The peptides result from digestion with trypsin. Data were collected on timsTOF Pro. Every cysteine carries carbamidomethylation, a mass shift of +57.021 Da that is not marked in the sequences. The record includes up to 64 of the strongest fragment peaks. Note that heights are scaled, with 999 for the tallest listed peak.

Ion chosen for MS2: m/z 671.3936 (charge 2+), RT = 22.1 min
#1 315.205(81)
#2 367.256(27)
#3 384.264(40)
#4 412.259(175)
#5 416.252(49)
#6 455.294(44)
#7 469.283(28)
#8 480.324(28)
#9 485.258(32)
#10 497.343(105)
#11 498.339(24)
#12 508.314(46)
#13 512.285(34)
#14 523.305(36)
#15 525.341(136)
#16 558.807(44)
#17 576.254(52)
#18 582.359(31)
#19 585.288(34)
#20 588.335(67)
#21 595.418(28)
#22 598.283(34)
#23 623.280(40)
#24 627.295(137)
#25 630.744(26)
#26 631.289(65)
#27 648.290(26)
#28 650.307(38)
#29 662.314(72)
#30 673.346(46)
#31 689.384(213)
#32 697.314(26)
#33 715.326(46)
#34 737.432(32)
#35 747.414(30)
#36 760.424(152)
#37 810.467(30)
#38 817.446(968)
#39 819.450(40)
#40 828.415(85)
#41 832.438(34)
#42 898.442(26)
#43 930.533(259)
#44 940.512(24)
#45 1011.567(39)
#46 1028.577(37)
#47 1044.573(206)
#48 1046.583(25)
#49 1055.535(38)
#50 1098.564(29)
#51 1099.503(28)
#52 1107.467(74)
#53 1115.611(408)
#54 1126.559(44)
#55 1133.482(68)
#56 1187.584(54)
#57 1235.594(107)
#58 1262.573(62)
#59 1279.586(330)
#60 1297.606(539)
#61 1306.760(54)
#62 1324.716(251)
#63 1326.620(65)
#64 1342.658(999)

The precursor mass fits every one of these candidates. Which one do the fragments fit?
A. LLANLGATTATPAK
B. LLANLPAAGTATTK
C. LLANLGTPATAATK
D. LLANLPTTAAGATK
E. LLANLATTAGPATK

The peptide is LLANLGATTATPAK (A).

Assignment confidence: firm, 99%
Peak identities:
y9	817.446
y12	1115.611
y10	930.533
y7	689.384
y11	1044.573
b4	412.259
y8	760.424
b5	525.341
a5	497.343
y3	315.205
y6	588.335
y4	416.252
b5-NH3	508.314
a4	384.264
b8-NH3	737.432
b6	582.359
y5-H2O	469.283